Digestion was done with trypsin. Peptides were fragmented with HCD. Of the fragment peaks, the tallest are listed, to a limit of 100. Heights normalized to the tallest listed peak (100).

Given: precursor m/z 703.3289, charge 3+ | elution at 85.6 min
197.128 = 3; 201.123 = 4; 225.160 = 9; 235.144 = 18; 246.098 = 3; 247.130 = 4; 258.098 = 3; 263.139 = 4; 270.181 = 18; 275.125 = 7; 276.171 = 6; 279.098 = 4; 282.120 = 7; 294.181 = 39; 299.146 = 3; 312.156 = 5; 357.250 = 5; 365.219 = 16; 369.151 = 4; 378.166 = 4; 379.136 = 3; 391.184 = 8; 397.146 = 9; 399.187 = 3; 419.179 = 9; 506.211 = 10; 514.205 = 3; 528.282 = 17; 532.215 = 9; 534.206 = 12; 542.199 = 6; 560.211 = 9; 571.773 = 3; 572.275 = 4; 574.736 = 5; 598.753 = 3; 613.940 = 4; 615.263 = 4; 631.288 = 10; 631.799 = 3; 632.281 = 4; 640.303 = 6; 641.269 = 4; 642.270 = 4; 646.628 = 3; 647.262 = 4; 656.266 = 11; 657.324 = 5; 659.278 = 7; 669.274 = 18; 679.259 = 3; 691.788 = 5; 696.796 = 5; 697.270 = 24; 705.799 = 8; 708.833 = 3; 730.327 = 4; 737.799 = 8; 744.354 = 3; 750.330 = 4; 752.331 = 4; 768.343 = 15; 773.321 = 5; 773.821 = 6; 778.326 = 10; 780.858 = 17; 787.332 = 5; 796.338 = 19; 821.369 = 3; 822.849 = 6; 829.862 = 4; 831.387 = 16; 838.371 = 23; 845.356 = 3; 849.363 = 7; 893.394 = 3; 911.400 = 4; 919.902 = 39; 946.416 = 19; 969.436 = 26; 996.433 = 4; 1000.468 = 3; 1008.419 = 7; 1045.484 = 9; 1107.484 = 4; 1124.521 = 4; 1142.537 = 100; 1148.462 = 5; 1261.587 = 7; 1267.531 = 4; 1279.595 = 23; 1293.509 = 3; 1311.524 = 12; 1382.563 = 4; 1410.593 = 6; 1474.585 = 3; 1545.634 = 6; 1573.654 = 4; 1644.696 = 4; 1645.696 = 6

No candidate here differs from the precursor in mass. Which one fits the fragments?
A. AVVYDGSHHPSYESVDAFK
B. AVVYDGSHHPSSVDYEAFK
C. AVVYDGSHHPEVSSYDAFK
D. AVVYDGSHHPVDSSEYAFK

Select D (AVVYDGSHHPVDSSEYAFK). For the b and y ions, the match counts are 13 for A, 14 for B, 14 for C and 18 for D.

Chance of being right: 99%
Peak identities: y2 = 294.181; y3 = 365.219; y4 = 528.282; y5 = 657.324; y6 = 744.354; y7 = 831.387; y8 = 946.416; y9 = 1045.484; y10 = 1142.537; y10 2+ = 571.773; y11 = 1279.595; y11 2+ = 640.303; y12 2+ = 708.833; y14 2+ = 780.858; y15 2+ = 838.371; y16 2+ = 919.902; y17 2+ = 969.436; y17 3+ = 646.628; b3 = 270.181; y2-H2O = 276.171; y10-H2O = 1124.521; y11-H2O = 1261.587; y15-NH3 2+ = 829.862; internal PV = 197.128; internal VY-CO = 235.144; internal HH-CO = 247.130; internal VY = 263.139; internal HH = 275.125; internal YD = 279.098; internal GSH = 282.120; internal PVD = 312.156; internal VYD = 378.166; internal DGSH = 397.146; internal PVDS = 399.187; internal GSHH = 419.179; internal PVDSSE = 615.263; y10 2+ isotope = 572.275